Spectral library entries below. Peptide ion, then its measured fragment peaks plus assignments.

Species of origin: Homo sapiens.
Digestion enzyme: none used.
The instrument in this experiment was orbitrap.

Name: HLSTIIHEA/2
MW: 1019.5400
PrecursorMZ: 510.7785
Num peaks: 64
74.061 8 imm T
84.045 11 imm E-H2O
84.081 8
85.102 7
86.097 44 imm L/I
101.072 7
105.067 7
110.072 100 imm H
112.088 6
120.081 31
129.103 21
136.076 12
138.067 7
143.118 7
143.155 28
147.065 6
159.077 7
159.114 6
173.129 31
175.119 27
183.113 8
187.108 7
187.144 8
197.129 6
199.072 8
201.087 15 y2-H2O
201.123 19
203.103 16
215.139 10
216.098 8
223.156 31 a2
251.150 33 b2
267.109 9
341.220 13
356.157 28 y3
358.212 9
371.241 13
371.576 9
372.159 24
403.207 7
411.243 15
438.273 34
466.254 9 b8^2
469.249 8
524.324 9
534.309 9 b5-H2O
535.324 20
542.290 8
552.315 24 b5
621.364 15
632.380 37
634.364 8
665.399 37 b6
681.353 9
718.390 22
749.392 6
756.430 10
770.406 14 y7
802.459 33 b7
805.415 12
820.429 19
956.535 6
1002.544 14
1109.609 9
Posterior probability: 0.98

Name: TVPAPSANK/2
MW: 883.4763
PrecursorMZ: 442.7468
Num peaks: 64
70.066 60 imm P
72.082 10 imm V
74.061 12 a1
84.045 4
84.082 5 imm K-NH3
86.097 11
98.061 5
101.072 7
102.056 4
105.515 2
110.072 8
112.087 2
120.081 14
126.055 9
130.087 3 y1-NH3
140.071 4
141.103 27 int. PA-CO
147.113 2 y1
167.118 3
169.098 37 int. PA
171.113 7
173.129 90 a2
175.120 13
185.092 14 int. PS
186.123 5
195.114 4
199.109 2
201.124 19 b2
204.134 4
217.155 6
228.133 2
249.145 2
256.130 6 int. APS
257.198 16
261.155 3 y2
267.116 4
270.146 3
274.142 3
306.677 5
332.197 2 y3
370.172 4 int. PSAN
371.156 3
382.233 2
388.234 4
414.249 8
419.230 3 y4
424.213 5
434.272 3
473.757 5
474.264 6
498.270 7 y5-H2O
499.255 4 y5-NH3
516.279 100 y5
587.318 12 y6
592.338 3
612.346 13
659.348 4
666.354 2 y7-H2O
683.385 6
684.370 90 y7
689.397 8
786.445 28
1094.580 11
1113.550 11
Posterior probability: 0.99

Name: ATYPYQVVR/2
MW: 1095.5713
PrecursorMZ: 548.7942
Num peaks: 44
84.044 3 imm Q-NH3
84.082 6
86.098 1
87.056 4
100.077 2
102.055 10
118.087 10
120.081 12
129.103 9
136.076 52 imm Y
145.098 4 a2
155.082 2 b2-H2O
173.092 4 b2
175.119 3 y1
183.113 3
216.097 2
216.980 3
226.082 2
229.119 7
233.128 5 int. YP-CO
242.187 2
244.091 3
261.124 4 int. YP
280.128 1
290.081 2
318.146 5 b3-H2O
347.102 2
373.256 3 y3
389.181 2 int. PYQ
402.217 2
489.721 2
494.172 3
501.315 10 y4
507.743 1
531.258 2
588.277 5
664.378 14 y5
717.341 1
735.348 8
761.431 100 y6
832.364 4
849.390 4
924.487 17 y7
978.428 4
Posterior probability: 0.99

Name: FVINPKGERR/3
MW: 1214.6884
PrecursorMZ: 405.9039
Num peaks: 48
84.045 2 imm E-H2O
84.082 2 imm K-NH3
86.097 9 imm L/I
110.072 2
112.087 2 imm R-NH3
116.071 1
120.081 41 imm F
122.082 1
129.103 4
159.077 2 int. GE-CO
173.129 1
175.119 8 y1
183.113 3
185.092 7
185.165 2
187.072 1 int. GE
201.124 2
219.150 25 a2
226.156 2 int. PK
228.135 2 int. IN
247.145 5 b2
331.220 4 y2
369.202 1
412.218 1 int. PKGE
476.280 1 y8-H2O^2
491.284 1
500.257 2 y4-NH3
509.283 1
517.284 2 y4
526.315 2
528.350 4
568.321 1 int. PKGER
639.347 1
682.388 1 b6-NH3
725.407 9 y6-NH3
737.489 2
742.432 35 y6
795.448 2
813.459 2
839.461 8
856.478 23 y7
867.452 2
952.534 7 y8-NH3
969.561 100 y8
984.594 4
1013.558 1
1068.629 32 y9
1130.595 1
Posterior probability: 0.99

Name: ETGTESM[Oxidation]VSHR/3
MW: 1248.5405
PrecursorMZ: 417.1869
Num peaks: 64
102.056 20 a1
110.072 17 imm H
115.087 6
116.071 5
129.103 19
130.051 6
136.076 5
140.071 33
141.066 8
145.097 6
154.050 5
154.086 5
157.097 5
158.082 5
167.081 8
169.098 6
173.129 5
175.120 28 y1
183.113 6
185.093 37
195.077 16
199.108 7
203.102 10 a2
213.087 16 b2-H2O
225.135 8
231.098 6 b2
242.114 5
253.155 100
261.156 25
270.109 7 b3-H2O
285.155 11
312.180 12 y2
313.154 5
317.145 22
323.162 6 y5^2
326.209 12
328.151 6
334.678 11
335.124 6
345.177 7
353.145 5
356.182 11
381.181 10
390.194 20
399.214 61 y3
447.228 5
461.244 9
481.721 7 y8^2
498.279 34 y4
501.218 10 y9-H2O^2
575.288 8
581.316 7 y5-CH4SO
619.309 18
645.311 6 y5
668.346 15 y6-CH4SO
674.360 7
732.341 43 y6
797.388 7 y7-CH4SO
843.379 32 y7-H2O
861.378 22 y7
937.447 15
955.460 14 y9-CH4SO
1001.448 14 y9-H2O
1019.456 27 y9
Posterior probability: 0.99